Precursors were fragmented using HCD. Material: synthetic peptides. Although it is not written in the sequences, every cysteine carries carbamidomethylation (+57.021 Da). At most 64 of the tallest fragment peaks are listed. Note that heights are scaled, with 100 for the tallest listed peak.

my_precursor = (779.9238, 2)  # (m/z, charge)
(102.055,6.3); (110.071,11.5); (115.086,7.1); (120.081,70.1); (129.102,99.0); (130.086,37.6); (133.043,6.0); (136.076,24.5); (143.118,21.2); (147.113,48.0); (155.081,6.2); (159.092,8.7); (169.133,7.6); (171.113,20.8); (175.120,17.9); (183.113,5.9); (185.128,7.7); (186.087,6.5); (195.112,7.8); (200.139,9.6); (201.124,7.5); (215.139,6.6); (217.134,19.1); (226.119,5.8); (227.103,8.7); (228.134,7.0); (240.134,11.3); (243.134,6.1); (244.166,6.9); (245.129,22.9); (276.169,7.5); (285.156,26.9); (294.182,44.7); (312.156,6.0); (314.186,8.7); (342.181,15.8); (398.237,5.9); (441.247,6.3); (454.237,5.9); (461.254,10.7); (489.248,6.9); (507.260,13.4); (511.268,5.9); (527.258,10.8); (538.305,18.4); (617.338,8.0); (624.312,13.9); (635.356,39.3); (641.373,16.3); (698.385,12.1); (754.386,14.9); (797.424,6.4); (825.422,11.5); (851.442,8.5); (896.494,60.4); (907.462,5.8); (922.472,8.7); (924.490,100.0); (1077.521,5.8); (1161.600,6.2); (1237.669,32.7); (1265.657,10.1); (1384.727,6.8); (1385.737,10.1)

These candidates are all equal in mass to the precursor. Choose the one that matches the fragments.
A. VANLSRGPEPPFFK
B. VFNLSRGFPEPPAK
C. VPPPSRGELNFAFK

Candidate A.

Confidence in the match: almost certain, 99%
Peak labels: 924.490 [b9+], 129.102 [y1-H2O+], 120.081 [Imm-F], 896.494 [a9+], 147.113 [y1+], 294.182 [y2+], 635.356 [y5+], 130.086 [y1-NH3+], 1237.669 [a12+], 285.156 [b3+], 245.129 [int(PF)], 143.118 [a2+], 171.113 [b2+], 217.134 [int(PF-CO)], 538.305 [y4+], 641.373 [b6+], 342.181 [int(PPF)], 698.385 [b7+], 1265.657 [b12+], 200.139 [int(NL-CO)], 227.103 [int(PE)], 195.112 [int(PP)], 201.124 [int(LS)], 276.169 [y2-H2O+], 228.134 [int(NL)], 489.248 [int(PPFF)], 186.087 [int(AN)], 441.247 [y3+], 102.055 [Imm-E], 1161.600 [y10+], 155.081 [int(GP)], 511.268 [b10++], 398.237 [b4+], 454.237 [b9-NH3++], 183.113 [int(LS-H2O)], 907.462 [b9-NH3+]